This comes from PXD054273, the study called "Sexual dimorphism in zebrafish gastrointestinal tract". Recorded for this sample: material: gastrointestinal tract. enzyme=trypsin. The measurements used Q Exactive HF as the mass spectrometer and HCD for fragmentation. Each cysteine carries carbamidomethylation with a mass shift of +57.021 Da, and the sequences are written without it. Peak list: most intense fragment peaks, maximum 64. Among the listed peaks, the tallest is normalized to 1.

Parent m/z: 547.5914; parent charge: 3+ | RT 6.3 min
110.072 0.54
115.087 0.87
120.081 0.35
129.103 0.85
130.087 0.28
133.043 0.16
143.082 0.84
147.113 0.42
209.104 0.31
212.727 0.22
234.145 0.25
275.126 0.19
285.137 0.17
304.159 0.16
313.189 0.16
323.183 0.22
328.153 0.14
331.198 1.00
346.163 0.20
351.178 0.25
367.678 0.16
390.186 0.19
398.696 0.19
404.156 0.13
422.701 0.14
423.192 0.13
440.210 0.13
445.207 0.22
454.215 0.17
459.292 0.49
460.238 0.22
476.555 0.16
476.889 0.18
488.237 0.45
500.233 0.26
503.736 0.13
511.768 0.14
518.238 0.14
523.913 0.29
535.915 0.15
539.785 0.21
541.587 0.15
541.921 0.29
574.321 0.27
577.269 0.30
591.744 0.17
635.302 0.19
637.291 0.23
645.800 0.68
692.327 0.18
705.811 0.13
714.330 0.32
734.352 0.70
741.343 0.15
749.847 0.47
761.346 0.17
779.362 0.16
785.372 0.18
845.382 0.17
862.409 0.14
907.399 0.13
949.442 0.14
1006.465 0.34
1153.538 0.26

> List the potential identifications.
AAAHHFGSQCDKPSK (confidence 99%)

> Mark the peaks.
110.072 imm. H
115.087 a2
120.081 imm. F
129.103 y1-18
130.087 y1-17
133.043 imm. C(cam)
143.082 b2
147.113 y1
209.104 int. AH
234.145 y2
275.126 int. HH
285.137 int. HF
313.189 y3-18
323.183 a4
331.198 y3
346.163 int. AHH
351.178 b4
367.678 y6^2+
390.186 b8^2+
422.701 y7-18^2+
423.192 y7-17^2+
445.207 b9-18^2+
454.215 b9^2+
459.292 y4
476.555 y12^3+
476.889 y12^3+ iso1
488.237 b5
500.233 y13^3+
503.736 y9^2+
523.913 y14^3+
541.587 p-18^3+
541.921 p-17^3+
574.321 y5
577.269 y10^2+
591.744 b11^2+
635.302 b6
637.291 y11-17^2+
645.800 y11^2+
692.327 b7
705.811 y12-17^2+
714.330 y12^2+
734.352 y6
749.847 y13^2+
761.346 b8-18
779.362 b8
785.372 y14^2+
845.382 y7-17
862.409 y7
949.442 y8
1006.465 y9
1153.538 y10